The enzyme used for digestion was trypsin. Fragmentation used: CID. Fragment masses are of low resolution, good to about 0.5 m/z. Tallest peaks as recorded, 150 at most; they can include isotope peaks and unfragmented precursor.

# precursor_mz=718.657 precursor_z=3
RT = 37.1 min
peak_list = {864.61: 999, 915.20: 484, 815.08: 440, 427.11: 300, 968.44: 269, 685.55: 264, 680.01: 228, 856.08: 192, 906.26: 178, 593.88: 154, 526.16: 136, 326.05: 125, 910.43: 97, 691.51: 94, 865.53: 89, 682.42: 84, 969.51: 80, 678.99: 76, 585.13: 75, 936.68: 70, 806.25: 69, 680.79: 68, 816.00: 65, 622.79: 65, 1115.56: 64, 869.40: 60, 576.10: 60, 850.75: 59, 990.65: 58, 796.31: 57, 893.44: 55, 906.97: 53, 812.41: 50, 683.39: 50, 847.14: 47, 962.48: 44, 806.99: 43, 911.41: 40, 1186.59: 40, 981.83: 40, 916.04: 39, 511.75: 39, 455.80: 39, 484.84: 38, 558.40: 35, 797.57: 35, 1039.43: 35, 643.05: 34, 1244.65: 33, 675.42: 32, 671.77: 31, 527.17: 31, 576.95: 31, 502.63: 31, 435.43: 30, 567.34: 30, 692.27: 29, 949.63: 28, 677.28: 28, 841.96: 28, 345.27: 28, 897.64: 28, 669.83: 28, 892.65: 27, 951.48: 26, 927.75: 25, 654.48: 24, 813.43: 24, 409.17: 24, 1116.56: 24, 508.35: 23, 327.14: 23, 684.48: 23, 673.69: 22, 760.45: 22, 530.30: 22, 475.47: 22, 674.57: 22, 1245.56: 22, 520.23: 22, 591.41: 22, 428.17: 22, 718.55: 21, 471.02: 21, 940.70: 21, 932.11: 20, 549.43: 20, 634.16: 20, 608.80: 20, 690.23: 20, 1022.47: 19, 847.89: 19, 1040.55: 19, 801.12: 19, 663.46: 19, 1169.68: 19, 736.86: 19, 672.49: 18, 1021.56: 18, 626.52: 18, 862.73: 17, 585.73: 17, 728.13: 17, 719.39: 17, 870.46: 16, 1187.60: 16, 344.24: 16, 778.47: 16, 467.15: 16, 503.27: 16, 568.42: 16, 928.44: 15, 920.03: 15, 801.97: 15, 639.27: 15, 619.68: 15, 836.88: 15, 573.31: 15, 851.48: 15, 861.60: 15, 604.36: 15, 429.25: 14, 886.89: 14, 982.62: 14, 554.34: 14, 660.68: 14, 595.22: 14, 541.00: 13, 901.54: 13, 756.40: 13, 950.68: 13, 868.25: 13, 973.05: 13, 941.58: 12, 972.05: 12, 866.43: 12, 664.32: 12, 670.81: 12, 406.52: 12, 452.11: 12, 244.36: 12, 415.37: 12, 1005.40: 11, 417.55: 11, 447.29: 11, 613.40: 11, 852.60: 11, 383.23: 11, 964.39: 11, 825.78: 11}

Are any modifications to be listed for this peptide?
Yes, as follows: trioxidation on C17.

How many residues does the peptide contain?
It contains 18 residues.

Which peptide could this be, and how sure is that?
#1 NPARDEEGVFENNRVTC[Trioxidation]R (probable)

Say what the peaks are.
{"864.61": "b15²⁺", "915.20": "b16²⁺", "815.08": "b14²⁺", "427.11": "y3", "968.44": "b9", "680.01": "b12²⁺", "593.88": "y9²⁺", "526.16": "y4", "326.05": "y2", "910.43": "y7", "682.42": "y5", "969.51": "b9 M+1", "1115.56": "b10", "869.40": "b8", "796.31": "y6", "812.41": "b7", "911.41": "y7 M+1", "1186.59": "y9", "1039.43": "y8", "1244.65": "b11", "527.17": "y4 M+1", "813.43": "b7 M+1", "409.17": "y3-H2O", "1116.56": "b10 M+1", "1245.56": "b11 M+1", "428.17": "y3 M+1", "1040.55": "y8 M+1", "870.46": "b8 M+1", "1187.60": "y9 M+1"}

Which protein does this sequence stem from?
DOMON domain-containing protein FRRS1L (Frrs1l, B1AXV0, Mus musculus), residues 188 to 205; number of other genes with the same peptide: 2.

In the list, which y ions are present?
y2, y3, y4, y5, y6, y7, y8 and y9.

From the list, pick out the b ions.
b7, b8, b9, b10, b11, b12, b14, b15 and b16.

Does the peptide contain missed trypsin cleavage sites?
Missed sites: 2, after R4 and R14.